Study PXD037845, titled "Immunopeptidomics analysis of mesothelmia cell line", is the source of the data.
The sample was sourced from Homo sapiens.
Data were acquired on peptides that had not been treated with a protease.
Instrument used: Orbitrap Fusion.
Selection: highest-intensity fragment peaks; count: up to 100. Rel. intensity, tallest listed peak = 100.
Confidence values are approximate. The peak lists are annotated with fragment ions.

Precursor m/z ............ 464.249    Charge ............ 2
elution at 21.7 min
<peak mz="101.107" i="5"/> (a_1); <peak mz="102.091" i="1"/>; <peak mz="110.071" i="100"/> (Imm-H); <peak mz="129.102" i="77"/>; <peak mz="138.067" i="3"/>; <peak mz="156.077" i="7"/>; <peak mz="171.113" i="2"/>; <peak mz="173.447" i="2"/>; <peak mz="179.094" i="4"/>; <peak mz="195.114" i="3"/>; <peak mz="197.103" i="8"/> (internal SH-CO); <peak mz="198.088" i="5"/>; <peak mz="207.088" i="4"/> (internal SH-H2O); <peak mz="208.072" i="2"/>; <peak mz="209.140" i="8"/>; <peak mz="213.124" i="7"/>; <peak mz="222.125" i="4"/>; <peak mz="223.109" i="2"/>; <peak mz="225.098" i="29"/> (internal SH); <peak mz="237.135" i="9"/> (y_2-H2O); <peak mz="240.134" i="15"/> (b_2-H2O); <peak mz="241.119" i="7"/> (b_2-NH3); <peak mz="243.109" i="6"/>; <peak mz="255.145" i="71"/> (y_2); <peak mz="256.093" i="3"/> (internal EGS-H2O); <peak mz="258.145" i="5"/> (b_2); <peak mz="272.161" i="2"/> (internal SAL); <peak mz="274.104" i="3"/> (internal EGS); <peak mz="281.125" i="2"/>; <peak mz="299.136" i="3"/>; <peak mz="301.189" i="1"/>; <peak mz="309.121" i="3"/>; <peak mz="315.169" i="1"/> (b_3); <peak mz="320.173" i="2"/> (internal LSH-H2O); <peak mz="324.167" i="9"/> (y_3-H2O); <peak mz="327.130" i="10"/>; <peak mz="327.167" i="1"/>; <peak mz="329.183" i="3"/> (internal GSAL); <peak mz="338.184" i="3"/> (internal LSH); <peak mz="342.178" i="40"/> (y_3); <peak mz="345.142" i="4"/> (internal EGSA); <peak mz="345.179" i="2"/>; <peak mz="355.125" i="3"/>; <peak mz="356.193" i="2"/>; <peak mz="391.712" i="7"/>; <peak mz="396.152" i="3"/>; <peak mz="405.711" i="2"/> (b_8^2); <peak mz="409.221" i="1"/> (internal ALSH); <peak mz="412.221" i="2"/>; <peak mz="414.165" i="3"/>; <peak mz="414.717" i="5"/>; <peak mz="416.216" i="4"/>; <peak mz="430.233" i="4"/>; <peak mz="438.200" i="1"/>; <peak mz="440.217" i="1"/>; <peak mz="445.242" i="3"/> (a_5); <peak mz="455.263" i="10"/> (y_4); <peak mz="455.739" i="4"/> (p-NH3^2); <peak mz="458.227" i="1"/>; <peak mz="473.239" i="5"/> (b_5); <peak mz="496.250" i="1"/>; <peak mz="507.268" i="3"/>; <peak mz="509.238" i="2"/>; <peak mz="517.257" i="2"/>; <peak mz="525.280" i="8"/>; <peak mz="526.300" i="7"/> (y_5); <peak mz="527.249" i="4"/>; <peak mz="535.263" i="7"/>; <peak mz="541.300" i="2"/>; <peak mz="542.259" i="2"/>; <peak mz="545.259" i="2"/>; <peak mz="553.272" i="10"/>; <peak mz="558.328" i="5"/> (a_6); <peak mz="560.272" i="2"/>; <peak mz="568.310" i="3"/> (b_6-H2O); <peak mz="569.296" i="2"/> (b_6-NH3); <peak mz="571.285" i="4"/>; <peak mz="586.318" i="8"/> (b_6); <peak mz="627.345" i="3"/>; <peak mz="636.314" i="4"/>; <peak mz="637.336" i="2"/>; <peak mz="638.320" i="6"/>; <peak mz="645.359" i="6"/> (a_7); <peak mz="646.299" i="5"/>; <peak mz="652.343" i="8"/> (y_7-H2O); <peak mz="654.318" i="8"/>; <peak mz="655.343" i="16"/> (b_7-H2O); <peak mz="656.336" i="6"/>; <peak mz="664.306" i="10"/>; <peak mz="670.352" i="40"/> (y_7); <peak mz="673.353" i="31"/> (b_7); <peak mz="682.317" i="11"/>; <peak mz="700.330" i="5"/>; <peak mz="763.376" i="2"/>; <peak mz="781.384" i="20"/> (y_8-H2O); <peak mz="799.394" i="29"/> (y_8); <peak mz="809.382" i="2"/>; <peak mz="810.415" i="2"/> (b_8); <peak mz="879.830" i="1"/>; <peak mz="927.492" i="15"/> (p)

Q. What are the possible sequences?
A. KEGSALSHV
Certainty: 99%
Lower-ranked matches: none close